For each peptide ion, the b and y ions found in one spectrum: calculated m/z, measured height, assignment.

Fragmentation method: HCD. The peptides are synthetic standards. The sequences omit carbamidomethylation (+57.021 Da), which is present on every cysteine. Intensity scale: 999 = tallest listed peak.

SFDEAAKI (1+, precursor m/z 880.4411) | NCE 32
260.197 853 y2
331.234 639 y3
350.135 999 b3
402.271 568 y4
479.177 430 b4
550.214 621 b5

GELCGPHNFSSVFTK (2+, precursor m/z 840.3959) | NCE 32
147.113 586 y1
187.071 262 b2
248.160 999 y2
300.155 303 b3
395.229 870 y3
460.186 64 b4
494.297 118 y4
517.208 72 b5
533.769 125 y9(2+)
550.235 19 b10(2+)
581.329 161 y5
582.296 190 y10(2+)
593.751 48 b11(2+)
610.807 306 y11(2+)
643.285 29 b12(2+)
668.361 233 y6
690.822 535 y12(2+)
747.364 514 y13(2+)
751.319 267 b7
767.343 48 b14(2+)
811.885 58 y14(2+)
815.430 264 y7
865.362 255 b8
929.473 373 y8
1012.431 270 b9
1066.532 145 y9
1099.463 180 b10
1163.584 284 y10
1186.495 314 b11
1220.606 507 y11
1285.563 445 b12
1380.636 161 y12
1432.631 282 b13
1533.679 56 b14

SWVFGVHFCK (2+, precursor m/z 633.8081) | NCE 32
147.113 32 y1
274.119 999 b2
307.143 87 y2
345.673 2 y5(2+)
373.187 146 b3
374.184 19 y6(2+)
447.718 70 y7(2+)
454.212 124 y3
497.252 74 y8(2+)
520.255 6 b4
577.277 14 b5
590.292 19 y9(2+)
591.271 199 y4
676.345 6 b6
690.339 49 y5
747.361 292 y6
813.404 14 b7
894.429 596 y7
960.473 10 b8
993.497 431 y8
1120.503 8 b9

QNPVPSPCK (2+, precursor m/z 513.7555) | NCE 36
147.113 59 y1
243.109 170 b2
294.644 43 y5(2+)
307.143 100 y2
340.162 56 b3
392.705 3 y7(2+)
404.196 921 y3
439.230 4 b4
491.228 141 y4
588.281 999 y5
687.349 70 y6
784.402 279 y7
898.445 13 y8

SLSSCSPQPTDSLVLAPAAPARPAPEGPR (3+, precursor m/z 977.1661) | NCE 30
175.119 54 y1
201.123 121 b2
272.172 79 y2
288.155 43 b3
329.193 232 y3
375.187 30 b4
524.288 43 y10(2+)
535.218 25 b5
622.250 21 b6
643.852 168 y13(2+)
679.370 125 y14(2+)
723.378 73 y7
735.912 139 y15(2+)
785.447 116 y16(2+)
841.989 49 y17(2+)
847.361 19 b8
885.505 365 y18(2+)
943.018 82 y19(2+)
993.542 72 y20(2+)
1042.068 999 y21(2+)
1106.098 44 y22(2+)
1154.624 679 y23(2+)
1189.644 24 y12
1198.140 189 y24(2+)
1278.155 40 y25(2+)
1286.696 39 y13
1321.671 27 y26(2+)
1329.663 32 b27(2+)
1357.734 20 y14
1365.187 32 y27(2+)
1470.818 15 y15
1572.757 15 b15

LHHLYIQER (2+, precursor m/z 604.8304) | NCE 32
175.119 97 y1
251.150 799 b2
304.162 16 y2
388.209 218 b3
432.220 43 y3
479.759 479 y7(2+)
501.293 27 b4
545.304 112 y4
548.288 258 y8(2+)
664.357 26 b5
708.367 459 y5
777.441 12 b6
821.452 569 y6
958.510 999 y7
1095.569 12 y8

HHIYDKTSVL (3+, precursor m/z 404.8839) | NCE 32
132.102 535 y1
138.066 53 b2(2+)
231.170 30 y2
275.125 999 b2
333.653 33 b5(2+)
388.209 383 b3
397.701 23 b6(2+)
448.225 51 b7(2+)
491.741 49 b8(2+)
547.345 19 y5
551.273 68 b4
662.372 35 y6
666.299 205 b5
794.394 58 b6
825.435 11 y7

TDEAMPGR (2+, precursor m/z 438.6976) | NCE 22
175.119 21 y1
217.082 822 b2
230.620 4 y4(2+)
232.140 29 y2
329.193 885 y3
330.660 45 y6(2+)
346.124 324 b3
388.174 51 y7(2+)
417.162 281 b4
460.234 549 y4
531.271 716 y5
548.202 117 b5
645.255 4 b6
660.313 999 y6
775.340 146 y7

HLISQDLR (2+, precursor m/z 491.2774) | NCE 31
175.119 99 y1
251.150 765 b2
288.203 885 y2
347.680 2 b6(2+)
364.234 109 b3
403.230 15 y3
451.266 15 b4
531.289 23 y4
579.325 14 b5
618.321 301 y5
694.352 191 b6
731.405 999 y6
807.436 6 b7
844.489 455 y7

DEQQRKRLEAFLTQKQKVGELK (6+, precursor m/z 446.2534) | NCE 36
147.113 544 y1
245.077 78 b2
260.197 500 y2
273.168 35 y5(2+)
310.531 18 y8(3+)
337.216 18 y6(2+)
353.217 21 y9(3+)
386.900 58 y10(3+)
389.239 24 y3
401.245 17 y7(2+)
424.594 61 y11(3+)
446.261 999 y4
465.293 144 y8(2+)
467.913 27 b11(3+)
497.296 61 y13(3+)
529.322 62 y9(2+)
540.310 34 y14(3+)
545.329 152 y5
579.846 309 y10(2+)
627.831 107 b10(2+)
636.388 123 y11(2+)
673.424 69 y6
701.365 189 b11(2+)
757.907 45 b12(2+)
801.483 66 y7
929.578 23 y8

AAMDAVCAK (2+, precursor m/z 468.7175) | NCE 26
143.081 262 b2
147.113 24 y1
218.150 33 y2
274.122 27 b3
378.181 204 y3
389.149 53 b4
397.680 272 y7(2+)
433.199 28 y8(2+)
460.186 20 b5
477.249 181 y4
548.286 407 y5
559.254 8 b6
663.313 999 y6
794.354 737 y7
865.391 89 y8

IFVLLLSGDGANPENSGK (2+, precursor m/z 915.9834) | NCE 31
147.113 161 y1
204.134 73 y2
261.160 545 b2
291.166 81 y3
360.228 863 b3
405.209 137 y4
473.312 634 b4
586.396 347 b5
631.305 999 y6
745.348 228 y7
816.385 113 y8
873.406 454 y9
988.433 141 y10
1045.454 471 y11
1132.487 938 y12
1245.571 575 y13
1358.655 400 y14